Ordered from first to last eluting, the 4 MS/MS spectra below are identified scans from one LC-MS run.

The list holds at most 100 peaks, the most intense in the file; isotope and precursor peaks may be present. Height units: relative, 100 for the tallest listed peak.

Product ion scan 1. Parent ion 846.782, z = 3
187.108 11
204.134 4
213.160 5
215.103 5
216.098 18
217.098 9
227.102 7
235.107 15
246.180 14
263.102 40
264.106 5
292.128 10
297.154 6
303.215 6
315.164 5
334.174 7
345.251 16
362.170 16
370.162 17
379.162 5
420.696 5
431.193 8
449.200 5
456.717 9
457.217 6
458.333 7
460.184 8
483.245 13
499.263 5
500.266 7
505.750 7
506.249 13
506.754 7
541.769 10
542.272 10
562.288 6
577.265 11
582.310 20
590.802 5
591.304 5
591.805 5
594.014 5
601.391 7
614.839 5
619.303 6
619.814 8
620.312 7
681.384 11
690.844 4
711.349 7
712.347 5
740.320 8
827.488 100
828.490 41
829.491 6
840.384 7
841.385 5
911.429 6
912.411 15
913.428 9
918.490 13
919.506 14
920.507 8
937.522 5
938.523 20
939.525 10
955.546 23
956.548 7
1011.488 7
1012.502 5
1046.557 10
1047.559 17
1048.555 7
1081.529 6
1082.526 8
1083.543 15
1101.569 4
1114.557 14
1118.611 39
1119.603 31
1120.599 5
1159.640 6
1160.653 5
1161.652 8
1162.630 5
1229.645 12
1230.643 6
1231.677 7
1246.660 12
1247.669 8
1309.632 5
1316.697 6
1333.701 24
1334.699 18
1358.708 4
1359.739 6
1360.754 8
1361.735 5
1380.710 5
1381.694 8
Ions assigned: {"303.215": "y2", "420.696": "b7++", "499.263": "b4", "505.750": "b9++", "562.288": "y5", "590.802": "b11++", "591.304": "b11++ iso1", "591.805": "b11++ iso2", "619.303": "b12++", "711.349": "b6", "712.347": "b6 iso1", "840.384": "b7", "841.385": "b7 iso1", "911.429": "b8", "918.490": "y9", "1046.557": "y10", "1081.529": "b10", "1159.640": "y11", "1160.653": "y11 iso1"}
Sequence: RDINPDEAVAVGAAIQGSVLSGDRK (highly likely)

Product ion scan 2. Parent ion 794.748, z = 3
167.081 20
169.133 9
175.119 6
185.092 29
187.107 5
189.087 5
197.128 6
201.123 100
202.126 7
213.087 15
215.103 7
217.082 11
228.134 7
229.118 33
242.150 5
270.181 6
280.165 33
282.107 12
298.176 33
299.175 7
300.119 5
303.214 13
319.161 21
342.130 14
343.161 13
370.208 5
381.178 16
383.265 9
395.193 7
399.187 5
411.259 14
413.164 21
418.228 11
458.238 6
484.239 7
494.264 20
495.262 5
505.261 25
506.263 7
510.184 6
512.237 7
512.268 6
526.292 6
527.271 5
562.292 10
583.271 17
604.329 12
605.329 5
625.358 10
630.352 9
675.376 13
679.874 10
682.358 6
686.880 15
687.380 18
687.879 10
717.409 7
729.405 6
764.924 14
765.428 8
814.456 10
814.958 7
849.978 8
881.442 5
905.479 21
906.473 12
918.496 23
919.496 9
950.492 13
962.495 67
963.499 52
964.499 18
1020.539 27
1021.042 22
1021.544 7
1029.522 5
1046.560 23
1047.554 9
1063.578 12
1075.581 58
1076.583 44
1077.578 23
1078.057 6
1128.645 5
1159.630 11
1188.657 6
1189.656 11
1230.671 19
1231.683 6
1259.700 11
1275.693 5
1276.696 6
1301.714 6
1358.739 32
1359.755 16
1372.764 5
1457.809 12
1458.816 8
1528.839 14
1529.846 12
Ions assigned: {"201.123": "a2", "202.126": "a2 iso1", "228.134": "int AVG", "229.118": "b2", "242.150": "int AVA", "270.181": "int VAV", "303.214": "y2", "342.130": "int PDE", "343.161": "b3", "370.208": "int AIQG", "413.164": "int PDEA", "458.238": "y4-NH3", "512.237": "int PDEAV", "562.292": "y5", "583.271": "int PDEAVA", "675.376": "y6", "679.874": "y14++", "729.405": "y15++", "764.924": "y16++", "765.428": "y16++ iso1", "814.456": "y17++", "814.958": "y17++ iso1", "849.978": "y18++", "918.496": "y9", "919.496": "y9 iso1", "1020.539": "y21++", "1021.042": "y21++ iso1", "1021.544": "y21++ iso2", "1029.522": "y10-NH3", "1046.560": "y10", "1159.630": "y11", "1230.671": "y12", "1231.683": "y12 iso1", "1301.714": "y13", "1358.739": "y14", "1457.809": "y15", "1458.816": "y15 iso1", "1528.839": "y16", "1529.846": "y16 iso1"}
Sequence: DINPDEAVAVGAAIQGSVLSGDRK (almost certain)

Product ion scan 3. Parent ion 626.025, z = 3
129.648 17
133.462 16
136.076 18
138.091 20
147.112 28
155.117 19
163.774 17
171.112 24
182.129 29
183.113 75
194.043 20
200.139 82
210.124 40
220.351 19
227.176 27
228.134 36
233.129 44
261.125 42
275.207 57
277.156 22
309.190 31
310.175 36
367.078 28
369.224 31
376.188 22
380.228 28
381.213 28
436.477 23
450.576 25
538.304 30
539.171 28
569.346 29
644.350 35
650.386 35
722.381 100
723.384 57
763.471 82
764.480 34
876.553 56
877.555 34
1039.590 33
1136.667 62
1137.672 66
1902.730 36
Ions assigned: {"136.076": "Y immonium", "147.112": "y1", "171.112": "int VA", "200.139": "a2", "210.124": "b2-H2O", "227.176": "int IL", "228.134": "b2", "233.129": "int PY-CO", "261.125": "int PY", "275.207": "y2", "277.156": "int YI", "309.190": "b3-H2O", "310.175": "b3-NH3", "376.188": "int LFD", "380.228": "b4-H2O", "381.213": "b4-NH3", "650.386": "y5", "722.381": "b7-H2O", "723.384": "b7-H2O iso1", "763.471": "y6", "764.480": "y6 iso1", "876.553": "y7", "877.555": "y7 iso1", "1136.667": "y9", "1137.672": "y9 iso1"}
Sequence: QVVALDNPYILLFDKK (highly likely)

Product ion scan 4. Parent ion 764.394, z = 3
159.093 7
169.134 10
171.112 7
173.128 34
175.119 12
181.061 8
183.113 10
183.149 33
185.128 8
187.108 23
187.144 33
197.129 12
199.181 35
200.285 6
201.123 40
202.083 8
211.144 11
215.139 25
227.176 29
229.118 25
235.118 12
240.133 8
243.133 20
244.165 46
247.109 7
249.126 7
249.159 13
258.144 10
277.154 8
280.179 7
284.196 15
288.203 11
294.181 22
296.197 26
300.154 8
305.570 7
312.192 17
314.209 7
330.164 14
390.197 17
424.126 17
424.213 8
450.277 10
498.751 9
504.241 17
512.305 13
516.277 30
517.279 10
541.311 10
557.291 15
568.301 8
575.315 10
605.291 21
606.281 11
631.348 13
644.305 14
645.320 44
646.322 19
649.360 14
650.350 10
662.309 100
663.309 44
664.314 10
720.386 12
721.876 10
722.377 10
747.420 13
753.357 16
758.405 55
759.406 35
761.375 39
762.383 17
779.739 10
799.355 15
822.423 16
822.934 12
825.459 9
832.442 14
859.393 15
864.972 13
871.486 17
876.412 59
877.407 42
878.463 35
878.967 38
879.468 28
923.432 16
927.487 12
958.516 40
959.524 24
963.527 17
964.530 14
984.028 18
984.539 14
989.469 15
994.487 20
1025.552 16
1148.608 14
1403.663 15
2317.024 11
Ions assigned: {"199.181": "a2", "227.176": "b2", "244.165": "y2", "284.196": "b3", "300.154": "int IEG", "512.305": "b5", "516.277": "y5", "517.279": "y5 iso1", "645.320": "y6", "646.322": "y6 iso1", "758.405": "y7", "759.406": "y7 iso1", "871.486": "y8", "958.516": "y9", "959.524": "y9 iso1", "1403.663": "b14-NH3"}
Sequence: IIGIDLGTTNSC[Methylthio]VSIIEGSQPK (highly likely)
Probable second peptide in the scan: LSLYTALAGIKPHQC[Methylthio]LPITIDVGTNNEK (4+, m/z 764.65): b2 201.123, b3 314.209, y3 390.197, y4 504.241, y5 605.291, y6 662.309, y7 761.375

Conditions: Protease used: trypsin. The spectra were recorded on Q Exactive.